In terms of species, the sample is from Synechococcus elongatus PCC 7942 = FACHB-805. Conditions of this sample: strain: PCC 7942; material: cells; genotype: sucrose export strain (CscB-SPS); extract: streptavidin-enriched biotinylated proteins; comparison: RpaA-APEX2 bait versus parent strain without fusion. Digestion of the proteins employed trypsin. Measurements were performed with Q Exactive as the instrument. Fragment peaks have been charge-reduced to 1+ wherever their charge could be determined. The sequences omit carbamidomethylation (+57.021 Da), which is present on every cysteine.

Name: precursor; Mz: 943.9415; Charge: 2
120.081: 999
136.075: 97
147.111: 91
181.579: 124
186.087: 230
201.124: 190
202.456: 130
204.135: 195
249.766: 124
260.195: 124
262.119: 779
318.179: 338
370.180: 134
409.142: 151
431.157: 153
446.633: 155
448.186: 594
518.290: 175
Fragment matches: 147.111 -> y1; 204.135 -> y2; 318.179 -> y3; 518.290 -> y5; 262.119 -> b2; 448.186 -> b4; 431.157 -> b4-NH3; 186.087 -> int. NA; 201.124 -> int. IS; 120.081 -> imm. F; 136.075 -> imm. Y
ID: FNADISYDENSITVNGK
Est. probability: 90%
Elemental formula: C81H123N21O31
Share of listed intensity explained: 80%
Cleavages seen: 6 of 16
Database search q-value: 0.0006
Neutral mass: 1885.868 Da